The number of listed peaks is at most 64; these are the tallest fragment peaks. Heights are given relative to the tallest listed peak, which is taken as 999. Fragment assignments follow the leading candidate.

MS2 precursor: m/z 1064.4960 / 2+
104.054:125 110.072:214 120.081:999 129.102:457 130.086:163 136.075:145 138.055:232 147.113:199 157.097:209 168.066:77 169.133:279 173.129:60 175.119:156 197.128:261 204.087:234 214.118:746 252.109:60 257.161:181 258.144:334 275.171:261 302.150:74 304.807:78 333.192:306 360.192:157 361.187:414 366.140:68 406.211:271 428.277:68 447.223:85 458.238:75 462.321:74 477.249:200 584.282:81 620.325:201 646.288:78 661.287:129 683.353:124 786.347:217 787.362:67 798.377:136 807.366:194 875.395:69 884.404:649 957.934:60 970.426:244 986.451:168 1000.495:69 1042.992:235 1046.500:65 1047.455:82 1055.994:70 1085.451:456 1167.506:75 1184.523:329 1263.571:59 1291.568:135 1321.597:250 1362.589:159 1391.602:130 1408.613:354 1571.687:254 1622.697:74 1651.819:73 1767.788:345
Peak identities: {"y1": 147.11, "y2": 275.17, "y3": 406.21, "y4": 477.25, "y7": 807.37, "y8": 970.43, "y9": 1085.45, "y10": 1184.52, "y11(2+)": 661.29, "y12": 1408.61, "y13": 1571.69, "y13(2+)": 786.35, "y15": 1767.79, "y15(2+)": 884.40, "y16(2+)": 957.93, "y17(2+)": 986.45, "b1": 157.10, "b2": 214.12, "b3": 361.19, "b4": 458.24, "y1-NH3": 130.09, "y2-H2O": 257.16, "y2-NH3": 258.14, "y10-NH3": 1167.51, "y12-NH3": 1391.60, "y15-H2O(2+)": 875.40, "a1": 129.10, "a3": 333.19, "int(PV-CO)": 169.13, "int(PV)": 197.13, "int(GFP)": 302.15, "int(PVY)": 360.19, "int(PVYS)": 447.22, "int(PVYSH)": 584.28, "int(PVYSHV)": 683.35, "imm M": 104.05, "imm H": 110.07, "imm F": 120.08, "imm Y": 136.08}
Leading candidate: [+43.0058]-LGFPVYSHVDYSNEAMQK
ID confidence: confident
Modified residues: carbamylation on the N-terminus; Calculated mass: 2126.9731 Da; Matched intensity: 78%; Backbone bonds with an ion: 15 of 17; Protein: Glycine N-acyltransferase (GLYAT, Q6IB77); Protein positions: 257-274; Taxon: Homo sapiens; Measured neutral mass: 2126.977 Da; Order not shown by the fragments: S12-E14

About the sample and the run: The sample under study is from Homo sapiens. Recorded for this sample: material: liver tissue; method: LC-MS/MS, Q Exactive HF. enzyme=trypsin. The experiment used HCD for fragmentation.